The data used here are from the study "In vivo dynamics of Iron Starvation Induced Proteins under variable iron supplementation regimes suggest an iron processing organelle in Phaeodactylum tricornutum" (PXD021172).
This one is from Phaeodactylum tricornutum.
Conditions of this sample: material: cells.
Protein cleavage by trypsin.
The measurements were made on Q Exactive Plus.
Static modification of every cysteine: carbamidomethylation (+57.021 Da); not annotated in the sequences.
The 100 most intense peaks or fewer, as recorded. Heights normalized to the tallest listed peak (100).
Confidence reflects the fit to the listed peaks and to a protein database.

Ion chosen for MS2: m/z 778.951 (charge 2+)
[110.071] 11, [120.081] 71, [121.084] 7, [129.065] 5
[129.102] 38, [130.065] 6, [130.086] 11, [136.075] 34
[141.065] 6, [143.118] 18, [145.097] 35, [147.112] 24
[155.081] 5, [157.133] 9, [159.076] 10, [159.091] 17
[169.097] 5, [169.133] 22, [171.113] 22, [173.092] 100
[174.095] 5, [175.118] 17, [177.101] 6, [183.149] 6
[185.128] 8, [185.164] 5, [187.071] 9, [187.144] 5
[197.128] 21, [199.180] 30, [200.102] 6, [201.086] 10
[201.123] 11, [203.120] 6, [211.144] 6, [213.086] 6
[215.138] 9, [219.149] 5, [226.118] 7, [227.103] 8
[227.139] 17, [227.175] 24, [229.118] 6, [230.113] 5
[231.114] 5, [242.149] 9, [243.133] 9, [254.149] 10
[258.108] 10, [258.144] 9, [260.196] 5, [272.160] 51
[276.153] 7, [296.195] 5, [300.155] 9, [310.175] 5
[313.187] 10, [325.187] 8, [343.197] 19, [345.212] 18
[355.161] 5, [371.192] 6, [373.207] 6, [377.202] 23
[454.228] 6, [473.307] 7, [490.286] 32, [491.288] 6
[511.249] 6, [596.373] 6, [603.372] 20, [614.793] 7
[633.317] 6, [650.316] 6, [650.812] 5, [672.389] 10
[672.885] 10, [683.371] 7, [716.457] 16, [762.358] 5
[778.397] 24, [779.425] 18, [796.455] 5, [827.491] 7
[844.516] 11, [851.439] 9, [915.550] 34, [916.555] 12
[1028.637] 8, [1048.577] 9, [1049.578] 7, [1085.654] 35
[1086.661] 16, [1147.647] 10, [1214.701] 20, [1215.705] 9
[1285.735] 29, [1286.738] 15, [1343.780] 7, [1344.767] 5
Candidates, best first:
1. TAVAEGLAQLILTEK [99%]
Modified residues: none | Formula: C69H121N17O23 | Calculated mass: 1555.8821 Da | Cleavages seen: 13 of 14 | Source protein: ATP-dependent clp protease ATP-binding subunit (clpC, A0A6B9XNB8) | Protein's organism: Phaeodactylum tricornutum | Precursor neutral mass: 1555.887 Da
Explained peaks:
m/z 147.112: y1
m/z 276.153: y2
m/z 377.202: y3
m/z 490.286: y4
m/z 603.372: y5
m/z 716.457: y6
m/z 844.516: y7
m/z 915.550: y8
m/z 1028.637: y9
m/z 1085.654: y10
m/z 1214.701: y11
m/z 1285.735: y12
m/z 173.092: b2
m/z 272.160: b3
m/z 343.197: b4
m/z 129.102: y1-H2O
m/z 130.086: y1-NH3
m/z 258.144: y2-H2O
m/z 827.491: y7-NH3
m/z 155.081: b2-H2O
m/z 254.149: b3-H2O
m/z 325.187: b4-H2O
m/z 454.228: b5-H2O
m/z 511.249: b6-H2O
m/z 145.097: a2
m/z 143.118: internal-AV-CO
m/z 157.133: internal-LA-CO
m/z 159.076: internal-EG-CO
m/z 171.113: internal-AV
m/z 185.128: internal-LA
m/z 187.071: internal-EG
m/z 187.144: internal-LT-CO
m/z 197.128: internal-LT-H2O
m/z 199.180: internal-LI-CO
m/z 200.102: internal-AQ
m/z 201.086: internal-AE
m/z 215.138: internal-LT
m/z 227.175: internal-LI
m/z 242.149: internal-QL
m/z 258.108: internal-AEG
m/z 300.155: internal-VAE
m/z 313.187: internal-LAQ
m/z 371.192: internal-AVAE
m/z 174.095: b2 13C
m/z 491.288: y4 13C
m/z 916.555: y8 13C
m/z 1086.661: y10 13C
m/z 1215.705: y11 13C
m/z 1286.738: y12 13C